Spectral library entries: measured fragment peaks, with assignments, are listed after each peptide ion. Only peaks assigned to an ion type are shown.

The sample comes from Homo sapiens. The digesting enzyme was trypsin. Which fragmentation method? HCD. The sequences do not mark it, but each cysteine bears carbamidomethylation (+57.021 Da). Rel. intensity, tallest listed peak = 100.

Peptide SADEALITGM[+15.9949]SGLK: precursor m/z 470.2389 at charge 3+
129.102 : 9.3 <y1-H2O>; 130.086 : 2.8 <y1-NH3>; 131.081 : 44.2 <a2>; 147.113 : 11.2 <y1>;
157.133 : 2.8 <AL-CO internal>; 159.076 : 24.1 <b2>; 173.093 : 2.5 <EA-CO internal>; 185.129 : 2.4 <AL internal>;
187.071 : 3.1 <AD internal>; 187.144 : 3.6 <IT-CO internal>; 197.129 : 1.9 <IT-H2O internal>; 201.087 : 3.9 <EA internal>;
215.138 : 3.1 <IT internal>; 217.082 : 2.7 <DE-CO internal>; 245.076 : 28.1 <DE internal>; 256.093 : 2.6 <b3-H2O>;
274.102 : 12.4 <b3>; 298.105 : 2.5 <ADE-H2O internal>; 314.171 : 2.9 <EAL internal>; 316.113 : 47.9 <ADE internal>;
317.217 : 3.8 <y3>; 355.180 : 16.6 <y7²⁺>; 385.135 : 11.4 <b4-H2O>; 402.717 : 3.3 <y8-H2O²⁺>;
403.145 : 5.2 <b4>; 404.248 : 15.9 <y4>; 429.196 : 10.5 <DEAL internal>; 456.173 : 25.4 <b5-H2O>;
459.255 : 3.5 <y9-H2O²⁺>; 474.182 : 30.7 <b5>; 487.283 : 3.2 <y5-CH4SO>; 544.308 : 26.6 <y6-CH4SO>;
551.283 : 7.8 <y5>; 569.256 : 20.9 <b6-H2O>; 587.271 : 25.1 <b6>; 608.307 : 52.1 <y6>;
645.356 : 58.2 <y7-CH4SO>; 691.343 : 4.0 <y7-H2O>; 709.353 : 100.0 <y7>; 758.441 : 9.3 <y8-CH4SO>;
804.427 : 5.2 <y8-H2O>; 822.441 : 17.3 <y8>; 917.516 : 2.7 <y9-H2O>; 935.514 : 2.7 <y9>
Assignment confidence: confident, 99%

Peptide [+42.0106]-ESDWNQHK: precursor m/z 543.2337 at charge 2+
101.071 : 6.0 <Q immonium>; 102.055 : 24.1 <E immonium>; 110.071 : 30.4 <H immonium>; 129.102 : 35.2 <y1-H2O>;
130.086 : 30.8 <y1-NH3>; 144.065 : 92.5 <a1>; 147.113 : 53.8 <y1>; 159.091 : 85.1 <W immonium>;
231.097 : 41.3 <a2>; 241.082 : 30.5 <b2-H2O>; 259.093 : 21.5 <b2>; 266.161 : 12.1 <y2-H2O>;
284.172 : 60.4 <y2>; 348.166 : 11.4 <y5-NH3²⁺>; 356.108 : 10.0 <b3-H2O>; 356.680 : 25.6 <y5²⁺>;
374.121 : 29.0 <b3>; 380.166 : 8.9 <NQH internal>; 394.222 : 9.6 <y3-H2O>; 395.204 : 15.7 <y3-NH3>;
412.231 : 20.1 <y3>; 414.195 : 12.4 <y6²⁺>; 457.710 : 12.7 <y7²⁺>; 509.250 : 27.2 <y4-NH3>;
526.271 : 80.9 <y4>; 534.230 : 89.2 <p-H2O²⁺>; 560.202 : 5.1 <b4>; 695.331 : 16.9 <y5-NH3>;
712.354 : 54.0 <y5>; 810.362 : 27.6 <y6-NH3>; 827.378 : 100.0 <y6>; 897.390 : 10.1 <y7-NH3>;
914.410 : 52.4 <y7>
Assignment confidence: confident, 99%

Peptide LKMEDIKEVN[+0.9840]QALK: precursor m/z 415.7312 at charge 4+
129.102 : 100.0 <y1-H2O>; 130.086 : 27.6 <y1-NH3>; 147.113 : 55.5 <y1>; 157.134 : 10.3 <AL-CO internal>;
166.121 : 3.2 <y3²⁺>; 185.129 : 3.7 <AL internal>; 225.160 : 3.0 <b2-NH3>; 242.186 : 27.6 <b2>;
244.093 : 4.3 <N[+0.9840]Q internal>; 260.197 : 29.1 <y2>; 261.090 : 4.7 <ME internal>; 309.153 : 4.1 <b5²⁺>;
331.234 : 59.9 <y3>; 357.214 : 5.8 <DIK internal>; 373.227 : 6.0 <b3>; 376.117 : 7.7 <MED internal>;
389.184 : 2.4 <KME internal>; 401.212 : 2.9 <b10³⁺>; 401.546 : 3.0 <b10³⁺ 13C>; 441.281 : 4.7 <y4-H2O>;
442.265 : 50.4 <y4-NH3>; 457.252 : 3.7 <y8-NH3²⁺>; 459.292 : 11.0 <y4>; 465.766 : 3.9 <y8²⁺>;
472.240 : 6.6 <KEVN[+0.9840] internal>; 485.256 : 5.6 <b8-H2O²⁺>; 489.198 : 4.1 <MEDI internal>; 494.262 : 11.0 <b8²⁺>;
502.268 : 3.2 <b4>; 504.211 : 8.1 <KMED internal>; 516.279 : 2.8 <y13³⁺>; 522.313 : 3.6 <y9²⁺>;
543.798 : 12.2 <b9²⁺>; 557.290 : 6.2 <y5-NH3>; 574.321 : 8.8 <y5>; 599.282 : 3.2 <b5-H2O>;
601.310 : 13.9 <b10²⁺>; 617.296 : 24.5 <b5>; 673.381 : 2.3 <y6>; 730.380 : 12.0 <b6>;
785.410 : 4.0 <y7-NH3>; 802.436 : 3.3 <y7>; 858.472 : 3.0 <b7>; 969.499 : 3.5 <b8-H2O>;
987.517 : 3.9 <b8>; 1086.598 : 2.6 <b9>
Assignment confidence: confident, 99%

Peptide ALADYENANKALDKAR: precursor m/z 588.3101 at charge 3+
136.076 : 47.9 <Y immonium>; 157.133 : 69.5 <a2>; 159.076 : 4.4 <AD-CO internal>; 175.119 : 6.9 <y1>;
185.128 : 40.7 <b2>; 187.071 : 8.4 <AD internal>; 256.166 : 2.5 <b3>; 371.192 : 2.5 <b4>;
374.250 : 12.9 <y3>; 489.277 : 4.8 <y4>; 526.931 : 4.8 <y14³⁺>; 527.265 : 5.8 <y14³⁺ 13C>;
550.810 : 10.9 <y10²⁺>; 582.304 : 2.4 <p-H2O³⁺>; 602.361 : 2.3 <y5>; 606.818 : 2.3 <y11-NH3²⁺>;
615.333 : 10.4 <y11²⁺>; 673.400 : 8.3 <y6>; 696.864 : 28.5 <y12²⁺>; 745.369 : 2.4 <y13-H2O²⁺>;
745.867 : 4.6 <y13-NH3²⁺>; 754.376 : 37.4 <y13²⁺>; 780.894 : 2.1 <y14-H2O²⁺>; 781.381 : 16.6 <y14-NH3²⁺>;
789.896 : 100.0 <y14²⁺>; 801.494 : 2.3 <y7>; 846.437 : 5.9 <y15²⁺>; 915.537 : 2.5 <y8>;
1100.607 : 4.6 <y10>
Assignment confidence: confident, 99%